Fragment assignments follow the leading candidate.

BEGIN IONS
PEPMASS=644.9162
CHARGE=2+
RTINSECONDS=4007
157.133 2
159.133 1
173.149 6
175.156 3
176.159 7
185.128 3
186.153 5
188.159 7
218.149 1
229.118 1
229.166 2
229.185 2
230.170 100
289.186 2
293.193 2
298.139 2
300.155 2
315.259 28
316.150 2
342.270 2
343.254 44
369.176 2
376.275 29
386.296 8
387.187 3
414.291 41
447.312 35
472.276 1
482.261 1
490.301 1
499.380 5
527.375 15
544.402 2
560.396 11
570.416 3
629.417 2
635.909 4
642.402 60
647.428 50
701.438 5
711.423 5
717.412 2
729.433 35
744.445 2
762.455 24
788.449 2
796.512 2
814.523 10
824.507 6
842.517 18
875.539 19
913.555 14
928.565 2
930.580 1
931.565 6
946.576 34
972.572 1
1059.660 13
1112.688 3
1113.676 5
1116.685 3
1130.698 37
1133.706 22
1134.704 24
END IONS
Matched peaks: 157.133 is internal AL-CO, 185.128 is internal AL, 229.118 is internal LD, 230.170 is whole tag, 298.139 is internal LDS-H2O, 300.155 is internal ALD, 315.259 is a1, 316.150 is internal LDS, 343.254 is b1, 376.275 is y1, 386.296 is a2, 387.187 is internal ALDS, 414.291 is b2, 447.312 is y2, 499.380 is a3, 527.375 is b3, 560.396 is y3, 629.417 is y4-H2O, 635.909 is prec-H2O^2+, 642.402 is b4, 647.428 is y4, 701.438 is a5, 711.423 is b5-H2O, 729.433 is b5, 744.445 is y5-H2O, 762.455 is y5, 814.523 is a6, 824.507 is b6-H2O, 842.517 is b6, 875.539 is y6, 913.555 is b7, 928.565 is y7-H2O, 946.576 is y7
Candidate peptides:
- (tmt)-LALDSIAK(tmt) (secure, 99%)
PTMs: a TMT 6/10/11-plex tag on the N-terminus and a TMT 6/10/11-plex tag on K8
Error: +0.8 ppm
Cleavages seen: 7 of 7
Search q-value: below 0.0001
Organism: Drosophila melanogaster
Measured neutral mass: 1287.818 Da
Order not shown by the fragments: none

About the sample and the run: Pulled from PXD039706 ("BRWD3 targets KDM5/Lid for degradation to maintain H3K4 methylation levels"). The specimen is from Drosophila melanogaster. Recorded for this sample: material: embryos; time: 18-24 h after egg laying; extract: anti-HA immunoprecipitation; mixed conditions: BRWD3-HA IP and Oregon-R control IP, 3 replicates each. Enzymatic digestion was performed using trypsin. Instrument: Orbitrap Fusion, HCD.